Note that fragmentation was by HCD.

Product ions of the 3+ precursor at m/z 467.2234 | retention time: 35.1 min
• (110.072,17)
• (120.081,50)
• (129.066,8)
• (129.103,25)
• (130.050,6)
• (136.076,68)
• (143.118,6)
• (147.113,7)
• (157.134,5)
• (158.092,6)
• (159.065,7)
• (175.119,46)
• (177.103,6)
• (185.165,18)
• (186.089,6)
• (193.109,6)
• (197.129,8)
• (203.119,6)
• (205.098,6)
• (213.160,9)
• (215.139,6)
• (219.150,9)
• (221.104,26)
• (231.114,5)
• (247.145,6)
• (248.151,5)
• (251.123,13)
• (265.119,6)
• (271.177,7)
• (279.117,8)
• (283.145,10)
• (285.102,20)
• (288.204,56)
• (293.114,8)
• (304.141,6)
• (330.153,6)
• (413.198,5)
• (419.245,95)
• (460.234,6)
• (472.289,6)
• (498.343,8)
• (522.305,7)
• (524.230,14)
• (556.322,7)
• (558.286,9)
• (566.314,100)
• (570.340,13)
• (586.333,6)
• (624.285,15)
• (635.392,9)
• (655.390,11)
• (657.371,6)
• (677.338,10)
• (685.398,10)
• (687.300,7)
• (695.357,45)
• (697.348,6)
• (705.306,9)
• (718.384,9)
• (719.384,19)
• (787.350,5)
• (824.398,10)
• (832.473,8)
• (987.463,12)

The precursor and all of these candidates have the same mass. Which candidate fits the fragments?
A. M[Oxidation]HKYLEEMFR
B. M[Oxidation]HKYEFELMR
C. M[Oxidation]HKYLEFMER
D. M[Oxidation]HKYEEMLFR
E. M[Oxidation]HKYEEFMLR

E = M[Oxidation]HKYEEFMLR. Matched ions (b and y): 6 for A, 9 for B, 6 for C, 9 for D and 11 for E.

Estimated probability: 99%
Annotated peaks: 110.07 Imm-H | 120.08 Imm-F | 136.08 Imm-Y | 158.09 y1-NH3 | 175.12 y1 | 221.10 b2-CH4SO | 251.12 int(FM-CO) | 265.12 int(YE-CO) | 271.18 y2-NH3 | 279.12 int(FM) | 285.10 b2 | 288.20 y2 | 293.11 int(YE) | 413.20 b3 | 419.25 y3 | 558.29 y8²⁺ | 566.31 y4 | 687.30 b5-H2O | 695.36 y5 | 705.31 b5 | 824.40 y6 | 987.46 y7